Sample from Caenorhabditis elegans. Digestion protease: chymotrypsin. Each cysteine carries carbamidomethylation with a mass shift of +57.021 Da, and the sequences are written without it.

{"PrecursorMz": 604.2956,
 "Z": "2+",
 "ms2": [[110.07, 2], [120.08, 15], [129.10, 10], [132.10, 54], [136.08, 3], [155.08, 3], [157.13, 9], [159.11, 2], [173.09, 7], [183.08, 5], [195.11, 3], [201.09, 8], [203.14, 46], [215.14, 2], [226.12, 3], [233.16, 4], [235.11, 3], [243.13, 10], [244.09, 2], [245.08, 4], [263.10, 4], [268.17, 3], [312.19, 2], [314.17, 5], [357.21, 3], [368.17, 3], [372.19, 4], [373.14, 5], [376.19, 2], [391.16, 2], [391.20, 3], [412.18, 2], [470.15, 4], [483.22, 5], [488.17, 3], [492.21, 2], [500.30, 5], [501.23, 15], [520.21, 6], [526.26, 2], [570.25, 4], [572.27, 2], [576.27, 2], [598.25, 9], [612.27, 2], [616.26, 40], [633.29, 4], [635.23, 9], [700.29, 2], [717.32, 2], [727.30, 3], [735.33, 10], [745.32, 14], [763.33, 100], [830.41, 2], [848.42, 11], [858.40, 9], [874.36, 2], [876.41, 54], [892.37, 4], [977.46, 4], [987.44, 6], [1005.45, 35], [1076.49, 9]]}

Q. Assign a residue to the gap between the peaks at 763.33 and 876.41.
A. Peak-to-peak difference 113.08; matches leucine or isoleucine (L/I), residue mass 113.08.

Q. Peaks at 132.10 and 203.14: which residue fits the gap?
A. Observed difference: 71.04. Matching residue: alanine (A). Residue mass: 71.04.

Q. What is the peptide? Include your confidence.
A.
* KDGAEDFIEAL (confidence 99%)

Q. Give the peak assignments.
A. 120.08 imm. F | 132.10 y1 | 173.09 int(AE-CO) | 183.08 int(AE-H2O) | 201.09 int(AE) | 203.14 y2 | 215.14 int(IE-CO) | 226.12 b2-H2O | 235.11 int(DF-CO) | 243.13 int(IE) | 244.09 int(DGA) | 245.08 int(ED) | 263.10 int(DF) | 314.17 y3-H2O | 372.19 b4 | 373.14 int(DGAE) | 376.19 int(DFI) | 483.22 b5-H2O | 501.23 b5 | 598.25 b6-H2O | 616.26 b6 | 735.33 a7 | 745.32 b7-H2O | 763.33 b7 | 848.42 a8 | 858.40 b8-H2O | 876.41 b8 | 977.46 a9 | 987.44 b9-H2O | 1005.45 b9 | 1076.49 b10

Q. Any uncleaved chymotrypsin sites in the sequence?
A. 1 found, after F7.

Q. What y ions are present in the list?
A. y1 and y2.

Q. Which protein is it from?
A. Putative cytosolic 5'-nucleotidase 3 (F25B5.3, Q09315), residues 215 to 225; it is shared, with other genes numbering 1.

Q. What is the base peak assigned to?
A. The ion b7 gives the peak at m/z 763.33; it corresponds to the first 7 residues (KDGAEDF), charge 1+.